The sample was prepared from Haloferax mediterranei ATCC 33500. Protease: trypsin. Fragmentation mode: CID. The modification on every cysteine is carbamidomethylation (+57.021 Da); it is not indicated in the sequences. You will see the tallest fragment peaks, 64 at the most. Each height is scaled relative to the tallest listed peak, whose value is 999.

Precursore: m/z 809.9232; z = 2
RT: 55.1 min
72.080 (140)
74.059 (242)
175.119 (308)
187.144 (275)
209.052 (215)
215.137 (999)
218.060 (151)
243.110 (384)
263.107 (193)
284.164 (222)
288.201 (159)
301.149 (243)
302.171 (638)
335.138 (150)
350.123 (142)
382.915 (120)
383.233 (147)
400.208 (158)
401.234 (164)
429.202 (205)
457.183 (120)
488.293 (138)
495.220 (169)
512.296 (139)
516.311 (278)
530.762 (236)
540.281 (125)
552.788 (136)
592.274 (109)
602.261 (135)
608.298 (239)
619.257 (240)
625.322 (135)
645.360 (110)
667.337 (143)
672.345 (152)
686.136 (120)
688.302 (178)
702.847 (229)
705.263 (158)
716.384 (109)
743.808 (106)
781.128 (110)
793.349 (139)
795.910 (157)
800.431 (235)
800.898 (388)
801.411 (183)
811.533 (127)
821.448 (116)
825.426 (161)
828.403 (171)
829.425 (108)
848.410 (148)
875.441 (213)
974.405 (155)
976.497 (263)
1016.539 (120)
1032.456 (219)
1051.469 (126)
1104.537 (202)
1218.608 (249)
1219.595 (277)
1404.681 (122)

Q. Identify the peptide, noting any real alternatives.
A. TISVNQTTEEVELR [strong]

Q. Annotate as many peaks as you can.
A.
mz,ion
72.080,Imm-V
74.059,a1
175.119,y1
187.144,a2
215.137,b2
284.164,b3-18
288.201,y2
301.149,int. SVN
302.171,b3
383.233,b4-18
401.234,b4
516.311,y4
552.788,y9^2
625.322,b6-18
645.360,y5
702.847,y12^2
800.898,precursor-18^2
801.411,precursor-17^2
828.403,b8-17
875.441,y7
976.497,y8
1104.537,y9
1218.608,y10
1404.681,y12

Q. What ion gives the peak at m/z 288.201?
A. The annotation at m/z 288.201 is y2, which stands for the last 2 residues (LR), charge 1+.

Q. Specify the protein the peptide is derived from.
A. PGF-CTERM sorting domain-containing protein (HFX_2555, I3R7M6), residues 272 to 285.

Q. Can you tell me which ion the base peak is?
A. The peak at m/z 215.137 comes from b2, that is, the first 2 residues (TI), charge 1+.

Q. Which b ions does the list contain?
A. b2, b3 and b4.